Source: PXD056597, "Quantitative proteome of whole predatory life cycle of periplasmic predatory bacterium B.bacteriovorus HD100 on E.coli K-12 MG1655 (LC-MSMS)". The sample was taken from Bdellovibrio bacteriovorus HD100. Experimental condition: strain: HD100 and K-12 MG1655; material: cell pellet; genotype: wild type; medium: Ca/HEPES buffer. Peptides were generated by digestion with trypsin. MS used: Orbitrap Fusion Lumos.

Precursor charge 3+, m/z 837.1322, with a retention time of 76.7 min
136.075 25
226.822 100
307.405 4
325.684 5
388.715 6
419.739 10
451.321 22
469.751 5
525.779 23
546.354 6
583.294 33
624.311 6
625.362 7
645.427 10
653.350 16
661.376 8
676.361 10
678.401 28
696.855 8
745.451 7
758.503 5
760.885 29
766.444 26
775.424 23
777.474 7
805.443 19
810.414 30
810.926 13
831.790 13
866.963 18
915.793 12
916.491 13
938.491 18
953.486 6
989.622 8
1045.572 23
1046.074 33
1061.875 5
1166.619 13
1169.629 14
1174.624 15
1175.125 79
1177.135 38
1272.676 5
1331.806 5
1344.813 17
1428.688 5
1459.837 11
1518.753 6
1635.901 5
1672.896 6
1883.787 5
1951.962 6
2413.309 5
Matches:
#1 [+304.2071]-DYVRPDDVQQVLVPVLGHR [secure]
Modifications: a TMTpro tag on the N-terminus
Calculated mass: 2508.3773 Da
Error: -1.0 ppm
Share of listed intensity explained: 38%
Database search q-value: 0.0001
From protein: Methanol dehydrogenase regulatory protein (moxR, Q6MGN9)
Protein positions: 285-303
Protein's organism: Bdellovibrio bacteriovorus
Measured neutral mass: 2508.375 Da
Order not fixed by the main ion series: V3-R4, P5-D6, V8-Q9, P14-R19
What each peak is: imm(Y) at 136.075 | b4++ at 419.739 | b6++ at 525.779 | b2 at 583.294 | b8-NH3++ at 624.311 | y6-NH3 at 661.376 | y6 at 678.401 | b9++ at 696.855 | b10++ at 760.885 | y7 at 777.474 | b11++ at 810.414 | b12++ at 866.963 | b13++ at 916.491 | y9 at 989.622 | y18++ at 1045.572 | y18++ iso1 at 1046.074 | y12 at 1344.813 | y13 at 1459.837